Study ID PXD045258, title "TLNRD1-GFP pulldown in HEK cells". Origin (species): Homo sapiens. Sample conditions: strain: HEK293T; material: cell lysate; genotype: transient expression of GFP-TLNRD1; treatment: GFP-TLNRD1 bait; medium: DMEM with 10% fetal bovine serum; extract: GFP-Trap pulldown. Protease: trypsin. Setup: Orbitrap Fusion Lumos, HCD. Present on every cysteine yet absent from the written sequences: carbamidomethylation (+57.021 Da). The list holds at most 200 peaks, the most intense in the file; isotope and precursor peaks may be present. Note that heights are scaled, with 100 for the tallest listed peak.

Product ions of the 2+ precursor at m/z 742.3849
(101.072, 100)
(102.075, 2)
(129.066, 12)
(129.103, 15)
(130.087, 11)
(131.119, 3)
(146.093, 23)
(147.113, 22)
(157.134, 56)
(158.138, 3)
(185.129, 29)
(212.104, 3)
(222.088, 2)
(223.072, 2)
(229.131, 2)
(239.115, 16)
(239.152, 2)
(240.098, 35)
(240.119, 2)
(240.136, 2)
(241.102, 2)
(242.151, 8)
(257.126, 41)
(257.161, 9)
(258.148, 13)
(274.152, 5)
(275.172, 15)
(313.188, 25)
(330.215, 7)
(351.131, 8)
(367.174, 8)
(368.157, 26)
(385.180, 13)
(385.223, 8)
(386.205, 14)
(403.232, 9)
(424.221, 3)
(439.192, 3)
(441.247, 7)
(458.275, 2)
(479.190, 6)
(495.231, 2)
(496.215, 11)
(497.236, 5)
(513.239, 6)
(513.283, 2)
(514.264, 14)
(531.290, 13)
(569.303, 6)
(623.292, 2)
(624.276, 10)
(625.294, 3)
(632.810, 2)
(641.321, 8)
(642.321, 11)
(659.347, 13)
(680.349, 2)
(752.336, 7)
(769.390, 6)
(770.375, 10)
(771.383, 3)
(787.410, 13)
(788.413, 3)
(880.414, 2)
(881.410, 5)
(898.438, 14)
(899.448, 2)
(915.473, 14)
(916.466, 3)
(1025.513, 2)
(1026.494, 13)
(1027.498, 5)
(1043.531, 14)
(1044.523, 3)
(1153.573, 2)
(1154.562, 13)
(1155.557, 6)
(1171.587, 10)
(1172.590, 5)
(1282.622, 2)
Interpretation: ALQQQQQQQQQK (near certain, 99%)
Molecular formula: C60H102N22O22
Calculated mass: 1482.7539 Da
Cleavages seen: 10 of 11
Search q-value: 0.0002
Source protein: GRB10-interacting GYF protein 2 (GIGYF2, Q6Y7W6)
Location: 974-985
Labelled peaks: 147.11 y_1, 275.17 y_2, 403.23 y_3, 531.29 y_4, 659.35 y_5, 787.41 y_6, 915.47 y_7, 1043.53 y_8, 1171.59 y_9, 185.13 b_2, 313.19 b_3, 441.25 b_4, 569.30 b_5, 129.10 y_1-H2O, 130.09 y_1-NH3, 257.16 y_2-H2O, 258.15 y_2-NH3, 385.22 y_3-H2O, 386.21 y_3-NH3, 513.28 y_4-H2O, 514.26 y_4-NH3, 642.32 y_5-NH3, 770.38 y_6-NH3, 898.44 y_7-NH3, 1026.49 y_8-NH3, 1154.56 y_9-NH3, 1282.62 y_10-NH3, 424.22 b_4-NH3, 157.13 a_2, 229.13 int QQ-CO, 242.15 int LQ, 257.13 int QQ, 101.07 immonium Q, 102.08 immonium Q isotope, 158.14 a_2 isotope, 771.38 y_6-NH3 isotope, 788.41 y_6 isotope, 899.45 y_7-NH3 isotope, 1027.50 y_8-NH3 isotope, 1155.56 y_9-NH3 isotope, 1172.59 y_9 isotope